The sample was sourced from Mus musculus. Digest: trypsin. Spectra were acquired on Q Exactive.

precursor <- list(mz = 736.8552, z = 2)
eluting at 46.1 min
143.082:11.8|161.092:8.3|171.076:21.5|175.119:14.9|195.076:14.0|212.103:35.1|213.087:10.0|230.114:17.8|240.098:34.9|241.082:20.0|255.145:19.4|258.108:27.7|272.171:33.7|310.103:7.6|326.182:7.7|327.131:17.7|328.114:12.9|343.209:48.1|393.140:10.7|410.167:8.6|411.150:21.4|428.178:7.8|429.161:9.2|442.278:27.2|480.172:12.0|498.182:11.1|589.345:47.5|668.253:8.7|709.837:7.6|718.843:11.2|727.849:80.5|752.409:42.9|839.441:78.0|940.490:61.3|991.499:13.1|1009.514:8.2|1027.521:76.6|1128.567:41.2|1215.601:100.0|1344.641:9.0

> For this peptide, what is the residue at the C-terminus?
Residue: arginine (R).

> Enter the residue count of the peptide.
Length: 13 residues.

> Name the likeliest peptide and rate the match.
QESTSTSYFVAPR
Probability correct: 99%
Alternatives: nothing close

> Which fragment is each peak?
y1 (175.119), a2 (230.114), b2-H2O (240.098), b2-NH3 (241.082), y2-NH3 (255.145), b2 (258.108), y2 (272.171), y3-NH3 (326.182), b3-H2O (327.131), b3-NH3 (328.114), y3 (343.209), b4-H2O (428.178), b4-NH3 (429.161), y4 (442.278), y5 (589.345), parent-H2O^2+ (727.849), y6 (752.409), y7 (839.441), y8 (940.490), y9-H2O (1009.514), y9 (1027.521), y10 (1128.567), y11 (1215.601), y12 (1344.641)

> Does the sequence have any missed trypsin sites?
Count: 0.

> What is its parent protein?
Synaptopodin-2 (Synpo2, Q91YE8), residues 1053 to 1065.

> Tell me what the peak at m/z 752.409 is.
It is y6 at m/z 752.409: the last 6 residues (YFVAPR), charge 1+.